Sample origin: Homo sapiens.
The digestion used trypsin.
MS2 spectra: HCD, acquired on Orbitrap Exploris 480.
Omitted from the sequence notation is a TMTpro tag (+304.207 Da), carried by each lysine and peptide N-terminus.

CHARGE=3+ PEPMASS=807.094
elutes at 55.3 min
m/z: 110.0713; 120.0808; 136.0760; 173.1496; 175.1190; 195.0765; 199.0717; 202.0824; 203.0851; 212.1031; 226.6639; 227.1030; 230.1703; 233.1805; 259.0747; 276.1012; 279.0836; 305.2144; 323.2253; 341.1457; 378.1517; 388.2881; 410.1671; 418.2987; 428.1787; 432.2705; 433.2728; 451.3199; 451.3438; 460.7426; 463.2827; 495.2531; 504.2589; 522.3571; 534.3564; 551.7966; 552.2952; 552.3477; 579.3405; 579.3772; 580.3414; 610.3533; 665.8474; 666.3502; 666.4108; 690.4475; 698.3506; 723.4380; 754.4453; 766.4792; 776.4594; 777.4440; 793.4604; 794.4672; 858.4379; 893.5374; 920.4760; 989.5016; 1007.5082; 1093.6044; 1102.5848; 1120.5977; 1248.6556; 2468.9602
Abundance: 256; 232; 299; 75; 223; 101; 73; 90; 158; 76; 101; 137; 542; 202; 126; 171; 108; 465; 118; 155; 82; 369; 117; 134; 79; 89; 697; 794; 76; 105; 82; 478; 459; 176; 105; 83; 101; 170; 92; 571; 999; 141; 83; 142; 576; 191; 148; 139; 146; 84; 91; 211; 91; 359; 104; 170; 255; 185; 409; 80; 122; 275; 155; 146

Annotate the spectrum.
451.3199 y1 +K, 522.3571 y2 +A, 579.3772 y3 +G, 666.4108 y4 +S, 794.4672 y5 +Q, 893.5374 y6 +V, 433.2728 b1 +Q, 580.3414 b2 +F, 920.4760 b5 +PEN, 1007.5082 b6 +S, 1120.5977 b7 +L, 1248.6556 b8 +Q, 776.4594 y5-H2O, 777.4440 y5-NH3, 989.5016 b6-H2O, 1102.5848 b7-H2O, 552.3477 a2, 202.0824 internal NS, 227.1030 internal PE, 276.1012 internal QM[+15.9949], 279.0836 internal M[+15.9949]M, 341.1457 internal PEN, 378.1517 internal M[+15.9949]MV, 428.1787 internal PENS, 120.0808 immonium F, 305.2144 intact tag

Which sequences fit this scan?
{"QFPENSLQM[+15.9949]MVQSGAK": "probable", "QFPENSLQMM[+15.9949]VQSGAK": "unlikely"}

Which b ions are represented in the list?
b1, b2, b5, b6, b7 and b8.

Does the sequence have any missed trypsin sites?
There are none.